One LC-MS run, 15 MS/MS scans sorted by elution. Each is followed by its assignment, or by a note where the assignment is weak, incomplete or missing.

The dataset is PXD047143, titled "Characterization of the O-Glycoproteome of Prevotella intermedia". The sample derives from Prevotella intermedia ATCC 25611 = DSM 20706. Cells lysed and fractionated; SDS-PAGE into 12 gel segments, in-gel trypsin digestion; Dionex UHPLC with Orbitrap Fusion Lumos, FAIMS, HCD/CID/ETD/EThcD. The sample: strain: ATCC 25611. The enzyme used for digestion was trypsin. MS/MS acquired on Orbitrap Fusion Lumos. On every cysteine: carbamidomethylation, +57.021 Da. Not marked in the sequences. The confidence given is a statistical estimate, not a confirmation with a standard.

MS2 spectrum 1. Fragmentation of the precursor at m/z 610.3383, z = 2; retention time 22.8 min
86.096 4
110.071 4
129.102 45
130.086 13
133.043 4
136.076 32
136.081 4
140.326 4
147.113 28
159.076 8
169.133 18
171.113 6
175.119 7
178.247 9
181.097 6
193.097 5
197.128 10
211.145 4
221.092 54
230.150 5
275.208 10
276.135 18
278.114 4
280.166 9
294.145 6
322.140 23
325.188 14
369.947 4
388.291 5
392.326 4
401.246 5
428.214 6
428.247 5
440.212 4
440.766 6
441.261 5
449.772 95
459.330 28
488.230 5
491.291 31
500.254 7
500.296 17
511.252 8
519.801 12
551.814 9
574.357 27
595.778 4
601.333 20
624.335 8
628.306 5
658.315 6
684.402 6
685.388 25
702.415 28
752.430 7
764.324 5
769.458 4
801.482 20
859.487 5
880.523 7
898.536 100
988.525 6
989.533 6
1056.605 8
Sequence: YGTPVQN[Deamidated]ALKK
Match confidence: 0.99
Interpreted peaks:
86.10 → imm L/I
129.10 → y1-H2O
130.09 → y1-NH3
136.08 → imm Y
147.11 → y1
159.08 → int. GT
169.13 → int. PV-CO
193.10 → a2
197.13 → int. PV
221.09 → b2
275.21 → y2
294.15 → a3
322.14 → b3
325.19 → int. PVQ
388.29 → y3
401.25 → y7(2+)
428.21 → int. QN[Deamidated]AL
440.21 → int. PVQN[Deamidated]
441.26 → y8-NH3(2+)
449.77 → y8(2+)
459.33 → y4
491.29 → y9-H2O(2+)
500.25 → b5-H2O
500.30 → y9(2+)
511.25 → int. PVQN[Deamidated]A
519.80 → y10-H2O(2+)
574.36 → y5
601.33 → parent-H2O(2+)
624.34 → int. PVQN[Deamidated]AL
628.31 → b6-H2O
685.39 → y6-NH3
702.42 → y6
801.48 → y7
898.54 → y8
1056.61 → y10

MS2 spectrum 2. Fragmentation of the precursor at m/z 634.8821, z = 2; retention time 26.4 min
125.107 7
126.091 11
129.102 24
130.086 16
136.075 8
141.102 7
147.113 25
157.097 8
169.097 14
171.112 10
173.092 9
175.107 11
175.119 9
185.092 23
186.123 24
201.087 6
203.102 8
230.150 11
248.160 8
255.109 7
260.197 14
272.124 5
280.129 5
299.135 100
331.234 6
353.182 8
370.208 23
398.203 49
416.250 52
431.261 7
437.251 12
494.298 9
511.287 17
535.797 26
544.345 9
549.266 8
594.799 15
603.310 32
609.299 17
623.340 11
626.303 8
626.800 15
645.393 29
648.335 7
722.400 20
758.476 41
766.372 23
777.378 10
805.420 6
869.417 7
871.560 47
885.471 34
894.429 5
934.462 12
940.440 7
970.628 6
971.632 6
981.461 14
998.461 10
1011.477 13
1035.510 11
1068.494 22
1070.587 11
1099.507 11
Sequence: [Delta:H(2)C(2)]-TGNVLITKPATK
Match confidence: 0.90
Interpreted peaks:
129.10 → y1-H2O
130.09 → y1-NH3
141.10 → int. PA-CO
147.11 → y1
157.10 → a2
169.10 → int. PA
173.09 → int. AT
185.09 → b2
230.15 → y2-H2O
248.16 → y2
299.14 → b3
370.21 → a4
398.20 → b4
416.25 → y4
511.29 → b5
544.35 → y5
645.39 → y6
758.48 → y7
871.56 → y8
970.63 → y9
971.63 → y9 M+1

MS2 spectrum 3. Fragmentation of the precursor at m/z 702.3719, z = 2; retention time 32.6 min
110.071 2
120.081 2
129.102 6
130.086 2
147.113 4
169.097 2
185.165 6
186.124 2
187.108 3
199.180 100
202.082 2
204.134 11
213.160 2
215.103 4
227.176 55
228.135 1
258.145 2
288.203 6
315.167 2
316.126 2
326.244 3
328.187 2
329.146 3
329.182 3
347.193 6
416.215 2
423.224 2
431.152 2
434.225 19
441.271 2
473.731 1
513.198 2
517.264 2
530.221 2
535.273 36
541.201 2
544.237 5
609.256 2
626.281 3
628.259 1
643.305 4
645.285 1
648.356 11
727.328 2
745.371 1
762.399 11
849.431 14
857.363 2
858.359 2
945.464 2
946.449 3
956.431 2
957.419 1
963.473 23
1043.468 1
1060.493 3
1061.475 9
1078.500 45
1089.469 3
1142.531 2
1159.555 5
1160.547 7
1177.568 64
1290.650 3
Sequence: LIVDNSNITSE[Methyl]GK
Match confidence: 0.90
Interpreted peaks:
129.10 → y1-H2O
130.09 → y1-NH3
147.11 → y1
185.17 → int. IV-CO
186.12 → y2-H2O
187.11 → y2-NH3
199.18 → a2
202.08 → int. NS
204.13 → y2
213.16 → int. IV
215.10 → int. VD
227.18 → b2
228.14 → int. NI
315.17 → int. SNI
316.13 → int. NSN
326.24 → b3
328.19 → int. IVD
329.15 → int. VDN
329.18 → y3-H2O
347.19 → y3
416.22 → y4-H2O
431.15 → int. DNSN
434.23 → y4
441.27 → b4
473.73 → y9-NH3(2+)
517.26 → y5-H2O
535.27 → y5
648.36 → y6
745.37 → y7-NH3
762.40 → y7
849.43 → y8
945.46 → y9-H2O
946.45 → y9-NH3
963.47 → y9
1060.49 → y10-H2O
1061.48 → y10-NH3
1078.50 → y10
1159.56 → y11-H2O
1160.55 → y11-NH3
1177.57 → y11
1290.65 → y12

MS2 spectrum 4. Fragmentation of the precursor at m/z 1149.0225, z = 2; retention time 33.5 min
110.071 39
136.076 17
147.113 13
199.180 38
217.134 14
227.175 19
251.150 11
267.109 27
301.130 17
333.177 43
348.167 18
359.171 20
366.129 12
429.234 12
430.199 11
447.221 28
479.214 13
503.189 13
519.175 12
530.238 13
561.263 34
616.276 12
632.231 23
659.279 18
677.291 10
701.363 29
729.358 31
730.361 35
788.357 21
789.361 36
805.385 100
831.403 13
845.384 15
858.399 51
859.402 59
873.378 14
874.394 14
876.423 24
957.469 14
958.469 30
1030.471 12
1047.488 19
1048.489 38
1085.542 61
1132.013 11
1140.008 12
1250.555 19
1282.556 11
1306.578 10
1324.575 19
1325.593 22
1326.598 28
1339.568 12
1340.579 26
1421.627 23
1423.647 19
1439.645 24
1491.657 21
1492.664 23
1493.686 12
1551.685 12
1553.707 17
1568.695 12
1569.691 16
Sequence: unassigned

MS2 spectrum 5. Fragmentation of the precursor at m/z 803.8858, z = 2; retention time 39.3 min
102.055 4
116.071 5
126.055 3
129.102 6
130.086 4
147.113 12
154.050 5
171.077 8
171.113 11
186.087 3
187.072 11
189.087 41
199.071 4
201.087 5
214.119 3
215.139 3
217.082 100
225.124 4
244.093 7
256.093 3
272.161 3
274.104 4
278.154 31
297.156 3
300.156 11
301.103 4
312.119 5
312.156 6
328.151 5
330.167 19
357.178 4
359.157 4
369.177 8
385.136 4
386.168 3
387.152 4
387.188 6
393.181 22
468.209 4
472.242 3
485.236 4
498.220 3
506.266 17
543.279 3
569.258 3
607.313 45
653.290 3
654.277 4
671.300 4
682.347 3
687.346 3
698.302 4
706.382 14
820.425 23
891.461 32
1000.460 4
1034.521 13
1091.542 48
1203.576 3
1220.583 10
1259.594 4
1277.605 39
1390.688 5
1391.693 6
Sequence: SELGEGE[Methyl]ANVTLDMK
Match confidence: 0.90
Interpreted peaks:
102.06 → imm E
129.10 → y1-H2O
130.09 → y1-NH3
147.11 → y1
171.11 → int. LG
186.09 → int. AN
187.07 → int. GE
189.09 → a2
199.07 → b2-H2O
201.09 → int. GE[Methyl]
214.12 → int. NV
215.14 → int. TL
217.08 → b2
244.09 → int. GEG
278.15 → y2
300.16 → int. ELG
312.16 → b3-H2O
330.17 → b3
357.18 → int. LGEG
369.18 → b4-H2O
386.17 → int. GE[Methyl]AN
387.15 → int. GEGE[Methyl]
387.19 → b4
393.18 → y3
498.22 → b5-H2O
506.27 → y4
607.31 → y5
698.30 → b7-H2O
706.38 → y6
820.43 → y7
891.46 → y8
1000.46 → b10
1034.52 → y9
1091.54 → y10
1220.58 → y11
1259.59 → y12-H2O
1277.61 → y12
1390.69 → y13
1391.69 → y13 M+1

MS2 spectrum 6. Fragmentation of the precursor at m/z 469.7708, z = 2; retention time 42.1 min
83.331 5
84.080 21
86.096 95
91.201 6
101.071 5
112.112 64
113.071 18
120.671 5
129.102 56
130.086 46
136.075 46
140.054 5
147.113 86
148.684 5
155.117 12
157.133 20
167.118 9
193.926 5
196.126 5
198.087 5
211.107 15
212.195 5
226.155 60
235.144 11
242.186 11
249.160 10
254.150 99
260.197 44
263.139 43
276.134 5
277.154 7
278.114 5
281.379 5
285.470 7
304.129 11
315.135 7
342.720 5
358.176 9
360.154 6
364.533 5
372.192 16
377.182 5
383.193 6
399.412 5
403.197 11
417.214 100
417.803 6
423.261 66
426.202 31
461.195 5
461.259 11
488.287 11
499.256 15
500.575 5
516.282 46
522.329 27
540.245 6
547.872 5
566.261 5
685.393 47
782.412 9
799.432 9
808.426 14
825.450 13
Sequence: [Delta:H(2)C(2)]-LNYVYLK
Match confidence: 0.80
Interpreted peaks:
84.08 → imm K-NH3
86.10 → imm L/I
112.11 → a1
129.10 → y1-H2O
130.09 → y1-NH3
136.08 → imm Y
147.11 → y1
226.16 → a2
235.14 → int. YV-CO
242.19 → y2-H2O
249.16 → int. YL-CO
254.15 → b2
260.20 → y2
263.14 → int. YV
277.15 → int. YL
278.11 → int. NY
377.18 → int. NYV
417.21 → b3
423.26 → y3
426.20 → int. YVY
461.26 → parent-NH3(2+)
488.29 → a4
499.26 → b4-NH3
516.28 → b4
522.33 → y4
540.25 → int. NYVY
685.39 → y5
782.41 → y6-NH3
799.43 → y6

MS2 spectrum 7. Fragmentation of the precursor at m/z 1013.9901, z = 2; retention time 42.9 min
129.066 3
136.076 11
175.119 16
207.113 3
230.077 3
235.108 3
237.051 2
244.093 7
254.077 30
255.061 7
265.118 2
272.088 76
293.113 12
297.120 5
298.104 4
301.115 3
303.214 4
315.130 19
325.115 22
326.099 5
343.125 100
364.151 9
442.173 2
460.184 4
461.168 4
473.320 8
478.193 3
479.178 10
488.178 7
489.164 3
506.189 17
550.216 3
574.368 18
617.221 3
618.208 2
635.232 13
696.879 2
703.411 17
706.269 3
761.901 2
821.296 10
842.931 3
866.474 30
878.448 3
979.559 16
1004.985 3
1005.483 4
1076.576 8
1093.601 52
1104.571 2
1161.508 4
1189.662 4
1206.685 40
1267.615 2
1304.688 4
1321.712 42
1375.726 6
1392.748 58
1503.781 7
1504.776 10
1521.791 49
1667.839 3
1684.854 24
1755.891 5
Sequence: [Acetyl]-NDAYEADINLYETGLKR
Match confidence: 0.30
Interpreted peaks:
129.07 → a1
136.08 → imm Y
175.12 → y1
207.11 → int. AY-CO
235.11 → int. AY
244.09 → a2
254.08 → b2-H2O
255.06 → b2-NH3
265.12 → int. YE-CO
272.09 → b2
293.11 → int. YE
303.21 → y2
315.13 → a3
325.12 → b3-H2O
326.10 → b3-NH3
343.13 → b3
364.15 → int. AYE
473.32 → y4
478.19 → a4
479.18 → int. DAYE
488.18 → b4-H2O
489.16 → b4-NH3
506.19 → b4
574.37 → y5
617.22 → b5-H2O
618.21 → b5-NH3
635.23 → b5
696.88 → y12(2+)
703.41 → y6
706.27 → b6
821.30 → b7
842.93 → y14(2+)
866.47 → y7
878.45 → y15(2+)
979.56 → y8
1004.99 → parent-H2O(2+)
1005.48 → parent-NH3(2+)
1076.58 → y9-NH3
1093.60 → y9
1161.51 → b10
1189.66 → y10-NH3
1206.69 → y10
1304.69 → y11-NH3
1321.71 → y11
1375.73 → y12-NH3
1392.75 → y12
1503.78 → y13-H2O
1504.78 → y13-NH3
1521.79 → y13
1667.84 → y14-NH3
1684.85 → y14
1755.89 → y15

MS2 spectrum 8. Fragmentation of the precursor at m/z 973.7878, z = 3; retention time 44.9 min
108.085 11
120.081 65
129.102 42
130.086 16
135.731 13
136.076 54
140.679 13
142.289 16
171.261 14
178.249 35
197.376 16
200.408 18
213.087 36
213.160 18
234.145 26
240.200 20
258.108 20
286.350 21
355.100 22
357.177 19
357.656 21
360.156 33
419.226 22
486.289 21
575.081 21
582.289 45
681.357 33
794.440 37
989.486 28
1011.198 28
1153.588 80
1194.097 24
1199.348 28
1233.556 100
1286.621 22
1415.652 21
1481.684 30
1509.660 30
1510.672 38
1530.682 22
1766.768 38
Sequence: MFIRPQSEEDFEQEPDFIVYNASK
Match confidence: 0.90
Interpreted peaks:
120.08 → imm F
129.10 → y1-H2O
130.09 → y1-NH3
136.08 → imm Y
213.09 → int. PD
213.16 → int. IV
234.15 → y2
258.11 → int. EQ
360.16 → int. PDF
419.23 → y4
582.29 → y5
681.36 → y6
794.44 → y7
989.49 → b8
1153.59 → y10
1233.56 → b10
1509.66 → b12
1510.67 → b12 M+1
1766.77 → b14

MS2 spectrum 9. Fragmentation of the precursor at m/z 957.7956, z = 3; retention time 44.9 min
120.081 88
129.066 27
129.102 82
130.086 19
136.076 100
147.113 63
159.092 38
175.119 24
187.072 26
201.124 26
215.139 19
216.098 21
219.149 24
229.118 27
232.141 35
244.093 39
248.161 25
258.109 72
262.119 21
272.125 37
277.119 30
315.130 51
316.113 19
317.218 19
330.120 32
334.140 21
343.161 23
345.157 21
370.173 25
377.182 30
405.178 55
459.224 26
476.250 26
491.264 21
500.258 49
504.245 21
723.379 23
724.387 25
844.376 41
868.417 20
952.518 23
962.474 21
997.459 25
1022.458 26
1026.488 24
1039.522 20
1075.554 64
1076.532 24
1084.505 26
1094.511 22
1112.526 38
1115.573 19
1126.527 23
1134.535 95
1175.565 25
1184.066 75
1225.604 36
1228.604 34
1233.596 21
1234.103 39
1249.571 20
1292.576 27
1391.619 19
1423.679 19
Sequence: AGEFVVTDENFTDVRDAQGNLTGWTK selected as M+1
Match confidence: 0.90
Interpreted peaks:
120.08 → imm F
129.07 → b2
129.10 → y1-H2O
130.09 → y1-NH3
147.11 → y1
159.09 → imm W
248.16 → y2
258.11 → b3
315.13 → int. DAQ
334.14 → int. GEF
345.16 → int. TGW
377.18 → a4
405.18 → b4
476.25 → a5
491.26 → y4
504.25 → b5
723.38 → y13(2+)
1075.55 → y10
1134.54 → y20(2+)
1184.07 → y21(2+)
1233.60 → y22(2+)
1234.10 → y22(2+) M+1
1292.58 → b12-H2O

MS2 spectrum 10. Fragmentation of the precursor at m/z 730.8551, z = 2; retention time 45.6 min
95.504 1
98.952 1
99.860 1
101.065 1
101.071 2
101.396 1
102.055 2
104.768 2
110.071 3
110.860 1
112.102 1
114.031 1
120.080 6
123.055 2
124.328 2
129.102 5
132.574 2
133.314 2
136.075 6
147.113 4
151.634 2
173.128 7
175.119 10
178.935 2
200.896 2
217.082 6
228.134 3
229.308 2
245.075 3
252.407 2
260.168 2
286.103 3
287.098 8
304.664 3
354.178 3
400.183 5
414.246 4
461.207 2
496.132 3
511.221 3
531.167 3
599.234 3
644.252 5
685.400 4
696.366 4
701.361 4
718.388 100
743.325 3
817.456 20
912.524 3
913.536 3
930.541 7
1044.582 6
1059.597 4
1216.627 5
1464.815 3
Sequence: DEN[Deamidated]GNLVPGFIER
Match confidence: 0.98
Interpreted peaks:
102.06 → imm E
120.08 → imm F
175.12 → y1
217.08 → a2
228.13 → int. NL
245.08 → b2
287.10 → int. N[Deamidated]GN
400.18 → int. N[Deamidated]GNL
531.17 → b5
644.25 → b6
701.36 → y6-NH3
718.39 → y6
743.33 → b7
817.46 → y7
912.52 → y8-H2O
913.54 → y8-H2O M+1
930.54 → y8
1044.58 → y9
1216.63 → y11

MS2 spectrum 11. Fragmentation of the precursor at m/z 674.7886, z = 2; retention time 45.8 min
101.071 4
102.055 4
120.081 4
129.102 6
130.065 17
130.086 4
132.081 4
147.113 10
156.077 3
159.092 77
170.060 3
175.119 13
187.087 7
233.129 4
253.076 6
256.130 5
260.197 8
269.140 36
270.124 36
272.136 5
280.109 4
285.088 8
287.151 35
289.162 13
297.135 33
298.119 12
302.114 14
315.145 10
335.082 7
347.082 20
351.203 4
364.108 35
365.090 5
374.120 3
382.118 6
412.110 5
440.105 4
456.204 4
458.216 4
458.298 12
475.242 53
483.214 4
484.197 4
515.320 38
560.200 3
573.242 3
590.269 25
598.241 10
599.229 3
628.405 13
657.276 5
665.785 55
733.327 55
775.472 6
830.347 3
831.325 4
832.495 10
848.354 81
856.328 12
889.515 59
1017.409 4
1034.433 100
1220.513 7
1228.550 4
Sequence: QWWDE[Methyl]DWNR
Match confidence: 0.90
Interpreted peaks:
101.07 → a1
159.09 → imm W
175.12 → y1
272.14 → y2-NH3
287.15 → a2
289.16 → y2
297.14 → b2-H2O
298.12 → b2-NH3
302.11 → int. WD
315.15 → b2
374.12 → int. DE[Methyl]D
458.22 → y3-NH3
475.24 → y3
483.21 → b3-H2O
484.20 → b3-NH3
560.20 → int. WDE[Methyl]D
573.24 → y4-NH3
590.27 → y4
598.24 → b4-H2O
599.23 → b4-NH3
665.79 → parent-H2O(2+)
733.33 → y5
830.35 → y6-H2O
831.33 → y6-NH3
848.35 → y6
856.33 → b6-H2O
1017.41 → y7-NH3
1034.43 → y7
1220.51 → y8

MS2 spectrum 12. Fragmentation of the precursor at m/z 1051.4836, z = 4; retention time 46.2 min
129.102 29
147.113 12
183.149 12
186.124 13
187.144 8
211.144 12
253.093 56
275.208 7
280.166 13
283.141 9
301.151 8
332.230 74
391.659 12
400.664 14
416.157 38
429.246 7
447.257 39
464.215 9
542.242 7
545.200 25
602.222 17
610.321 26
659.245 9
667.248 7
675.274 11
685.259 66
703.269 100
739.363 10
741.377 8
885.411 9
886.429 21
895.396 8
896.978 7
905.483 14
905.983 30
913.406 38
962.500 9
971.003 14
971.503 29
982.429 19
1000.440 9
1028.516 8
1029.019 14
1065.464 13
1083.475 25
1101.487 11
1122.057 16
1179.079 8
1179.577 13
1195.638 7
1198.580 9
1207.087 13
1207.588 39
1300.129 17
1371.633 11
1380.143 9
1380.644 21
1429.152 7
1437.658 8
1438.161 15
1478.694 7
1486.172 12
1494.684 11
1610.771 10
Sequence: DHYEGTPLSTLNDCGQGNWDMPYRPTPLVFEYN[Deamidated]GKK selected as M+2
Match confidence: 0.90
Interpreted peaks:
129.10 → y1-H2O
147.11 → y1
183.15 → int. PL-CO
186.12 → int. GK
211.14 → int. PL
253.09 → b2
275.21 → y2
301.15 → int. N[Deamidated]GK
332.23 → y3
391.66 → b7-H2O(2+)
400.66 → b7(2+)
416.16 → b3
429.25 → y4-H2O
447.26 → y4
464.22 → int. YN[Deamidated]GK
542.24 → b10-H2O(2+)
545.20 → b4
602.22 → b5
610.32 → y5
675.27 → a6
685.26 → b6-H2O
703.27 → b6
739.36 → y6
885.41 → a8
886.43 → y7
895.40 → b8-H2O
905.48 → y15(2+)
905.98 → y15(2+) M+1
913.41 → b8
971.00 → y16(2+)
971.50 → y16(2+) M+1
982.43 → b9-H2O
1000.44 → b9
1028.52 → y17(2+)
1029.02 → y17(2+) M+1
1083.48 → b10-H2O
1101.49 → b10
1195.64 → y10
1198.58 → y20-NH3(2+)
1207.09 → y20(2+)
1207.59 → y20(2+) M+1

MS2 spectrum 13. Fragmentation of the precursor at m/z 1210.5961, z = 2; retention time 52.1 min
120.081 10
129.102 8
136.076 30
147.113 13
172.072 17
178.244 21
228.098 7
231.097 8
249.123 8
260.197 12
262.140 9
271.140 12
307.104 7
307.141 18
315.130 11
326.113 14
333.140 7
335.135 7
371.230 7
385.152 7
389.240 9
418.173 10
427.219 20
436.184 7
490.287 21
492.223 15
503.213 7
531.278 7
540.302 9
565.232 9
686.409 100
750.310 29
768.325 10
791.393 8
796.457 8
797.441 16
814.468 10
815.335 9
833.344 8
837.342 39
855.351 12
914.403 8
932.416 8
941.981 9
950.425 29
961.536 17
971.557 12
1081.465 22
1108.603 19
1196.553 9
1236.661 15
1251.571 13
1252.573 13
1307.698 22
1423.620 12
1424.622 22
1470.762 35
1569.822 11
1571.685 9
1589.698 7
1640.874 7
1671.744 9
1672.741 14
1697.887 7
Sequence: TSSGTSW[Oxidation]GAVYAQFFQPVTEIK
Match confidence: 0.75
Interpreted peaks:
120.08 → imm F
129.10 → y1-H2O
136.08 → imm Y
147.11 → y1
231.10 → int. TE
260.20 → y2
315.13 → b4-H2O
333.14 → b4
371.23 → y3-H2O
389.24 → y3
418.17 → int. SW[Oxidation]GA
427.22 → int. PVTE
490.29 → y4
503.21 → b6-H2O
540.30 → int. PVTEI
686.41 → y6
796.46 → y7-H2O
797.44 → y7-NH3
814.47 → y7
833.34 → b9-H2O
932.42 → b10-H2O
941.98 → y16-NH3(2+)
950.43 → b10
961.54 → y8
1108.60 → y9
1236.66 → y10
1307.70 → y11
1470.76 → y12
1569.82 → y13
1589.70 → b15-NH3
1640.87 → y14
1697.89 → y15

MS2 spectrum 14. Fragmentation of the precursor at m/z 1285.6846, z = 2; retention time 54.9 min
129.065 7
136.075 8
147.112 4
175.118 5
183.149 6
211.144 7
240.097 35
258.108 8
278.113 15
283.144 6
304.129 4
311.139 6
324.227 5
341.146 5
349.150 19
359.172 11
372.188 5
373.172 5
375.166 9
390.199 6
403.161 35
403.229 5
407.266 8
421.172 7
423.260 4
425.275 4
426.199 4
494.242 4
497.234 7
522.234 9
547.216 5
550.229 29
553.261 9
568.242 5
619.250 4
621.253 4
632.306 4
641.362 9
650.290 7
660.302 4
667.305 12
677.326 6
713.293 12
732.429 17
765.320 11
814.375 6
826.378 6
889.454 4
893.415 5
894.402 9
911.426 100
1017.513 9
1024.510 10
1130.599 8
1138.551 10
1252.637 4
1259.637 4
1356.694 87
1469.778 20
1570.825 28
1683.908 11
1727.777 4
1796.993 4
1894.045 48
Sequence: YNALSGAPLLTLPEIQQQMVVER
Match confidence: 0.75
Interpreted peaks:
136.08 → imm Y
175.12 → y1
278.11 → b2
324.23 → int. PLL
349.15 → b3
359.17 → int. QMV
403.23 → y3
425.28 → int. PLLT
660.30 → b7-NH3
677.33 → b7
889.45 → y7
1017.51 → y8
1130.60 → y9
1259.64 → y10
1356.69 → y11
1469.78 → y12
1570.83 → y13
1683.91 → y14
1796.99 → y15
1894.05 → y16

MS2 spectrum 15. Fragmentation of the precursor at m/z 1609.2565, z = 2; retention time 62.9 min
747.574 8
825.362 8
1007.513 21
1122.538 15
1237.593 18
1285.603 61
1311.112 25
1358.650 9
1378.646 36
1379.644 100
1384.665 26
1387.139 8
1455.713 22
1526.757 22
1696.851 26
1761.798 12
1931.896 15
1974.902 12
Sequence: EYGFVFPSSDIYDGLAAVYDYGQNGVELK selected as M+1
Match confidence: 0.90
Interpreted peaks:
1007.51 → y9
1122.54 → y10
1237.59 → y23(2+)
1285.60 → y11
1311.11 → y24(2+)
1384.67 → y12
1455.71 → y13
1526.76 → y14
1696.85 → y16
1761.80 → b16
1931.90 → b18